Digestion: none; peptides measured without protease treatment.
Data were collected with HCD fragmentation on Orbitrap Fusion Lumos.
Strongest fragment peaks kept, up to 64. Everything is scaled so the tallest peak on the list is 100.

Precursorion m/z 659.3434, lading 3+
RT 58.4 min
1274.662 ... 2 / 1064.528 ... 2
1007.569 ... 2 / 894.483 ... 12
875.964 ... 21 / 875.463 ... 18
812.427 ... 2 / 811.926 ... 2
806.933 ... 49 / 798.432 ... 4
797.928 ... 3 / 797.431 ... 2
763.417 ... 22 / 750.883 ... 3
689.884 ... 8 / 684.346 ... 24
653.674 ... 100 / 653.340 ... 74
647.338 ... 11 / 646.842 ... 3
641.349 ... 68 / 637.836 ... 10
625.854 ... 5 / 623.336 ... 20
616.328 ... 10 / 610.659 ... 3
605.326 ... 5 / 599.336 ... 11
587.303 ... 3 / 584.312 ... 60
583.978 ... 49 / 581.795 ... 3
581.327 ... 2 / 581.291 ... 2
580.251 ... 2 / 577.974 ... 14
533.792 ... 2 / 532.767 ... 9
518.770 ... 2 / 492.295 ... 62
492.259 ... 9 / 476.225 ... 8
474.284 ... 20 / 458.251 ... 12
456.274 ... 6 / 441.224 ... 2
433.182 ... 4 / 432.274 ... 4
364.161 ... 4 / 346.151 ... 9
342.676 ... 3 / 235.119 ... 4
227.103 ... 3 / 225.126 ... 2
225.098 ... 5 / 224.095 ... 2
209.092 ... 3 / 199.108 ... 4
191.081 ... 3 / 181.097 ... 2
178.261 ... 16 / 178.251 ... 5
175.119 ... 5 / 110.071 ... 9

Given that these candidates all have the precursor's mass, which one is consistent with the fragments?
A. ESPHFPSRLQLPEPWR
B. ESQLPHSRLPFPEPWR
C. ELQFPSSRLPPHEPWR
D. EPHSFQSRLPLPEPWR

Answer: D

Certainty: 99%
Fragment annotation:
Imm-H: 110.071
y1: 175.119
a2: 199.108
b2-H2O: 209.092
HS internal: 225.098
b2: 227.103
PH internal: 235.119
y5²⁺: 342.676
b3-H2O: 346.151
b3: 364.161
b4-H2O: 433.182
y3-NH3: 441.224
y3: 458.251
b8-H2O²⁺: 476.225
b9-H2O²⁺: 532.767
b5-H2O: 580.251
b10-H2O²⁺: 581.291
b10-H2O²⁺ M+1: 581.795
y14³⁺: 583.978
y14³⁺ M+1: 584.312
y15³⁺: 616.328
y10²⁺: 625.854
b11-H2O²⁺: 637.836
b11²⁺: 646.842
p-H2O³⁺: 653.340
p-NH3³⁺: 653.674
y5: 684.346
y11²⁺: 689.884
b13-H2O²⁺: 750.883
y12²⁺: 763.417
y6: 797.431
y13-H2O²⁺: 797.928
y13-H2O²⁺ M+1: 798.432
y13²⁺: 806.933
y14²⁺: 875.463
y14²⁺ M+1: 875.964
y7: 894.483
y8: 1007.569
b9-H2O: 1064.528
b11-H2O: 1274.662